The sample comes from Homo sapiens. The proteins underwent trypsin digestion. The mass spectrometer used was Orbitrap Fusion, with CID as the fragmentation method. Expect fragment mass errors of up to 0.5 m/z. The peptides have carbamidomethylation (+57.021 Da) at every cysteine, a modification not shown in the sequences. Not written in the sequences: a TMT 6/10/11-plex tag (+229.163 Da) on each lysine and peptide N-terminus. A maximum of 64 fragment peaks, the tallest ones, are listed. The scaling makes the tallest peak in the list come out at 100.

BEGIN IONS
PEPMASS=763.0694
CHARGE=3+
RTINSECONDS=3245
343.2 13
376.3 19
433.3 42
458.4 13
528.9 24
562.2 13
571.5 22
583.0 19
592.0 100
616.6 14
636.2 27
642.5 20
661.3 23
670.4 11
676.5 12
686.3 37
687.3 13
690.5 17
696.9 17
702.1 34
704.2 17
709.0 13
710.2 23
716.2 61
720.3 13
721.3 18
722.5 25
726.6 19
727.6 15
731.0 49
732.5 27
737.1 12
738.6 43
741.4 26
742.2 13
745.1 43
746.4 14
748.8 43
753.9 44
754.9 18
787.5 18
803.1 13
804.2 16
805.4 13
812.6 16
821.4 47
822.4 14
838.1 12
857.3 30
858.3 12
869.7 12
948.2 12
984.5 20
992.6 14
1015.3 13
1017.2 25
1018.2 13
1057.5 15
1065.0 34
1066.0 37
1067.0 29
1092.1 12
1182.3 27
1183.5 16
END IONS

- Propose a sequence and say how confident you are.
  * GALKSPEECPPLCSQR - 0.98

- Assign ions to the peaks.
  458.4 b5++
571.5 b7++
636.2 b8++
716.2 b9++
857.3 y7
858.3 y7 isotope
869.7 b12++
1057.5 b15++

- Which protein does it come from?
  Multiple epidermal growth factor-like domains protein 8 (MEGF8, Q7Z7M0), residues 938 to 953.

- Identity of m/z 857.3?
  Ion y7 is the peak at m/z 857.3: the last 7 residues (PPLCSQR), charge 1+.

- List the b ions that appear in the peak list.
  b5, b7, b8, b9, b12 and b15.